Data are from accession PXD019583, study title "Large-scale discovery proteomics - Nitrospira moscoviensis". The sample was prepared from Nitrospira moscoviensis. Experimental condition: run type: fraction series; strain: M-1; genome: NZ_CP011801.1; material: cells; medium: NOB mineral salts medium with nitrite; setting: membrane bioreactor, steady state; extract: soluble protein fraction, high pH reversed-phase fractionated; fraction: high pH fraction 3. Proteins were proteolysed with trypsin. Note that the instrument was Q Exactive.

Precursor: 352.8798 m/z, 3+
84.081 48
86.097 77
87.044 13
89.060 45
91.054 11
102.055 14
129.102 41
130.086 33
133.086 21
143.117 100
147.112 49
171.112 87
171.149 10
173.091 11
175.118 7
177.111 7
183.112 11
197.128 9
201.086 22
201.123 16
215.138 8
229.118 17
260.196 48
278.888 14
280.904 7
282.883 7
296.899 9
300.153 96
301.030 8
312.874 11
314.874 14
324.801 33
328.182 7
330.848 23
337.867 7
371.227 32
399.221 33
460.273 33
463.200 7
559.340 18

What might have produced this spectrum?
AVEVVVAELK
Chance of being right: 99%
Competing matches: none found

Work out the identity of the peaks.
84.081  imm. K-NH3
86.097  imm. L/I
102.055  imm. E
129.102  y1-H2O+
130.086  y1-NH3+
143.117  a2+
147.112  y1+
171.112  b2+
173.091  int(AE-CO)
201.086  int(AE)
201.123  int(VE-CO)
229.118  int(VE)
260.196  y2+
300.153  b3+
328.182  int(VEV)
371.227  y3-H2O+
399.221  b4+
460.273  y4+
559.340  y5+